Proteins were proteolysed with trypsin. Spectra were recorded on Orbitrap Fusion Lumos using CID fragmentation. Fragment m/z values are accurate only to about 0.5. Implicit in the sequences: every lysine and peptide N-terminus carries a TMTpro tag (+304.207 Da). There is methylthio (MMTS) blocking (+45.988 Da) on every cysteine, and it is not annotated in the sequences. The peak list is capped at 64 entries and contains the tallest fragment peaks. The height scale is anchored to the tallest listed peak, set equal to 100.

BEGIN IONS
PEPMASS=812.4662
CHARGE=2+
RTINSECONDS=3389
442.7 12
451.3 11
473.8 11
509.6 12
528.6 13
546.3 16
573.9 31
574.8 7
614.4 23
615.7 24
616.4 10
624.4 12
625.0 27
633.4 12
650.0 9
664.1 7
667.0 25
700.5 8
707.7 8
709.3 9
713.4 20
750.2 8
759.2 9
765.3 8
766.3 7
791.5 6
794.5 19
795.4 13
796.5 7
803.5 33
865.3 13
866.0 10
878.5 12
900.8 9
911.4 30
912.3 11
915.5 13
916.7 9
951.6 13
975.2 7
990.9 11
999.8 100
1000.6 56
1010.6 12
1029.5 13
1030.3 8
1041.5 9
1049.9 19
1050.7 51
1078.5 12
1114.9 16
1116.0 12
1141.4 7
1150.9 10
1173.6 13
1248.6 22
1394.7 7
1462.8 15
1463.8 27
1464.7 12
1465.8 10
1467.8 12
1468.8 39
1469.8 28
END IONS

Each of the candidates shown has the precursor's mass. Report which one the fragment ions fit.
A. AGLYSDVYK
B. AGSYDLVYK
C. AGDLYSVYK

A

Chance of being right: 99%
Fragment ions: {"803.5": "precursor-H2O(2+)", "911.4": "b6", "625.0": "y8(2+)", "614.4": "y2", "1248.6": "y8", "713.4": "y3", "546.3": "b3", "915.5": "y5", "1173.6": "b8", "1078.5": "y6", "1010.6": "b7", "912.3": "b6 isotope", "451.3": "y1", "916.7": "y5 isotope", "709.3": "b4"}